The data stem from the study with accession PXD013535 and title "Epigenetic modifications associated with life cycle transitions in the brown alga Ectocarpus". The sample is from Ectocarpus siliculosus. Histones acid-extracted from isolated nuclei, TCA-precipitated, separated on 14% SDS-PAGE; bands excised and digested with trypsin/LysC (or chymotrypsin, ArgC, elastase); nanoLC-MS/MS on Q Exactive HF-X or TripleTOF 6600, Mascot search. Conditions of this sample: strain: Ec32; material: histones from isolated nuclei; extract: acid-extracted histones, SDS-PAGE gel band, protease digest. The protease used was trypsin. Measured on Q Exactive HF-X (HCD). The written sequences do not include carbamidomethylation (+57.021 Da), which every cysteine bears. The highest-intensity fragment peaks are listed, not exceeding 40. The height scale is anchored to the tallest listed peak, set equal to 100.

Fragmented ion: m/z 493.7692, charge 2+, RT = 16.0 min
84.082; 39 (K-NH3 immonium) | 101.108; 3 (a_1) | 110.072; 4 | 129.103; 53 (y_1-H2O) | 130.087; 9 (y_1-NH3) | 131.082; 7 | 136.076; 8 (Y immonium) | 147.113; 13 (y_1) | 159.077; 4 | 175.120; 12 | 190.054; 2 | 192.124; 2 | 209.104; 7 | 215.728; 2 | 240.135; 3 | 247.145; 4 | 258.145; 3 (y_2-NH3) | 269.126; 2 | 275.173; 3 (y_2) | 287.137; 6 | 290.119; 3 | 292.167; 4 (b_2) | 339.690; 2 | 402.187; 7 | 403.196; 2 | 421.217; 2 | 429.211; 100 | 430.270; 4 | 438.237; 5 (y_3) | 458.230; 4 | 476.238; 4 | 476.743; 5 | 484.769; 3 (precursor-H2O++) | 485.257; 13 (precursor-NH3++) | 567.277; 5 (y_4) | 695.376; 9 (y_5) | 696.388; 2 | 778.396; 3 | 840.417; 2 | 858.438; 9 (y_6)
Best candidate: KYKEYQK (prob. 0.99)
Bond coverage: 6 of 6
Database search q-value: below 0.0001
Protein's organism: Ectocarpus siliculosus
Precursor neutral mass: 985.524 Da